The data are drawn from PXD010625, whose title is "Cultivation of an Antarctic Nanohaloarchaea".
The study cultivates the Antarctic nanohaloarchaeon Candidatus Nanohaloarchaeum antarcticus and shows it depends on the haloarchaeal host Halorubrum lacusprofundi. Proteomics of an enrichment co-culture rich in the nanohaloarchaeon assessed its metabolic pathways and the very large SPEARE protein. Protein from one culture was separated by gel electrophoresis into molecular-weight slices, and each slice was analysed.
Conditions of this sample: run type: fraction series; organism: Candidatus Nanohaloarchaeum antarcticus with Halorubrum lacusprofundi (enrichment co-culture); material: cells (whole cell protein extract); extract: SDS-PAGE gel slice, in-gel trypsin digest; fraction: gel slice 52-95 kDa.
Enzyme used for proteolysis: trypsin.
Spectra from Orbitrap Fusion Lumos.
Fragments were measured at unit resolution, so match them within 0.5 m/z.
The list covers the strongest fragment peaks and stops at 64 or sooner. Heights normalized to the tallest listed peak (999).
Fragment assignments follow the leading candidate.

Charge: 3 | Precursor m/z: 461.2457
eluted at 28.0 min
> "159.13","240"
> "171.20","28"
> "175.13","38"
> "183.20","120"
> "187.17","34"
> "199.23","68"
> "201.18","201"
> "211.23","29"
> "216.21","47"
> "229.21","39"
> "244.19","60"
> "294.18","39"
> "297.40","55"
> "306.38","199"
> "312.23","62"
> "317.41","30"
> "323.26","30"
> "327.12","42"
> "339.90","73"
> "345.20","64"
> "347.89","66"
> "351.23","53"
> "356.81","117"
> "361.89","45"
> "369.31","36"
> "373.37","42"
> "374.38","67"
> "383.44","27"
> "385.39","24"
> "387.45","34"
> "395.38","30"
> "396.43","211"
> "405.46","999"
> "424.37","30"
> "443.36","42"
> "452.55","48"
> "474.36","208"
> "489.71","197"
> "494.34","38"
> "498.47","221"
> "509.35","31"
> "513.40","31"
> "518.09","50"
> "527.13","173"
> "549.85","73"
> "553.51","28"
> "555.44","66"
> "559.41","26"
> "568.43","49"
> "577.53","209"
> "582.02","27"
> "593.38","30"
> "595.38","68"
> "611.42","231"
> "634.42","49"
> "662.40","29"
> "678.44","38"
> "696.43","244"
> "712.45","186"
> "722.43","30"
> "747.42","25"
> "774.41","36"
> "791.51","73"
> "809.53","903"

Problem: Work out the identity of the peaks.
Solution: y7 2+ at 405.46 | y7 at 809.53 | immonium W at 159.13 | y5 at 611.42 | y8 2+ at 498.47 | y7-H2O 2+ at 396.43 | y10 2+ at 577.53 | y4 at 474.36 | a2 at 201.18 | y5 2+ at 306.38 | y8-H2O 2+ or y8-NH3 2+ at 489.71 | y6 at 712.45 | y9 2+ at 527.13 | y6 2+ at 356.81 | b3-H2O at 312.23 | y3 at 373.37 | b2 at 229.21 | y1 at 175.13

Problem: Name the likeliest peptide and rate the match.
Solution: {"EVTGWPTHTVVR": "99%"}